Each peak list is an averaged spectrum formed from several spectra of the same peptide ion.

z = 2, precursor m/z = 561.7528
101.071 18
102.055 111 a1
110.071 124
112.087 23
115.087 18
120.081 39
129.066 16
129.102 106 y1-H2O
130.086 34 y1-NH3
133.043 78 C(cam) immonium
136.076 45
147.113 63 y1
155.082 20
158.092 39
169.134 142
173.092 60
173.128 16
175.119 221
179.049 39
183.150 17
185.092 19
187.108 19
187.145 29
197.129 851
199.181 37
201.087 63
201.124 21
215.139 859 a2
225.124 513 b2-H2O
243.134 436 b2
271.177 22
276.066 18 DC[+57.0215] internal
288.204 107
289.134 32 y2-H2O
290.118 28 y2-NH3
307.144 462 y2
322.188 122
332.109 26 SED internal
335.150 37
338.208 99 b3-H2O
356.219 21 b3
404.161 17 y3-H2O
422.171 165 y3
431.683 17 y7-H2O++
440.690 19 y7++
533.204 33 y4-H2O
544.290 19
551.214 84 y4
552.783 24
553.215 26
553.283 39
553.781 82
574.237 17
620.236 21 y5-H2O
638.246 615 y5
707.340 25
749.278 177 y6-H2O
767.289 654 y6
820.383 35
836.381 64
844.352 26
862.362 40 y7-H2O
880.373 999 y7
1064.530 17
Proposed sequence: [+42.0106]-SLLESEDC[+57.0215]K
Confidence: secure
Mods: acetylation on the N-terminus and carbamidomethylation on C8 | Intensity explained: 69% | Bonds covered: 7 of 8

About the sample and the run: Sample from Homo sapiens. Ion dissociation was performed by HCD.